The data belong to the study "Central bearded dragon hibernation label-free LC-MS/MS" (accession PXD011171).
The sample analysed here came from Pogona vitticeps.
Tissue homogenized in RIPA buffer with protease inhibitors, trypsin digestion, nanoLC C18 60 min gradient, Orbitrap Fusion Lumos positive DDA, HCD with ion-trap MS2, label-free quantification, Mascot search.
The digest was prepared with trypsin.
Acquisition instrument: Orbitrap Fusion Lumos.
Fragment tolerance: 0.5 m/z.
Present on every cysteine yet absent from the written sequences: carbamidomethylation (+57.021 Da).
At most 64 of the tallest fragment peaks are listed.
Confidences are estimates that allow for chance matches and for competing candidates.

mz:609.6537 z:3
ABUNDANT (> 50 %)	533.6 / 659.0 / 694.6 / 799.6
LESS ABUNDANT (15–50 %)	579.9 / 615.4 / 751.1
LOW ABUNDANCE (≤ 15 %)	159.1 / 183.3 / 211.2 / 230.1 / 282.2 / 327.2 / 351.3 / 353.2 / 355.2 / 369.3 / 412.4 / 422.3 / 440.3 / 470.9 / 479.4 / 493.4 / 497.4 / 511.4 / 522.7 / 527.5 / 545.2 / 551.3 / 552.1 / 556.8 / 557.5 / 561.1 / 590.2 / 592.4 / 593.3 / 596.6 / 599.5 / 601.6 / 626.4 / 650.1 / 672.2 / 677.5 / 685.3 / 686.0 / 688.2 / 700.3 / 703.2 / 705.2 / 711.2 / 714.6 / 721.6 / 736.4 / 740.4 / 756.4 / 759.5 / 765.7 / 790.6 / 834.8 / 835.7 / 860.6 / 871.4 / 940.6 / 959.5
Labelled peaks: 860.6 = y9 | 479.4 = y10++ | 522.7 = y11++ | 551.3 = y12++ | 579.9 = y13++ | 615.4 = y14++ | 659.0 = y15++ | 694.6 = y16++ | 751.1 = y17++ | 799.6 = y18++ | 533.6 = y18+++ | 159.1 = b2 | 230.1 = b3 | 327.2 = b4 | 440.3 = b5 | 511.4 = b6
Proposed peptides:
- SAAPLASAGGSPSAGGGRVTR | high, 99%
Modifications: none
Elemental formula: C74H127N27O27
Intensity explained: 70%
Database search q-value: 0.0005
Protein: Protein-serine/threonine kinase (PDK4, A0A6J0SWQ8)
Position in protein: 10-30
Organism: Pogona vitticeps
Precursor neutral mass: 1825.939 Da
Order not shown by the fragments: S1-A2, S13-R21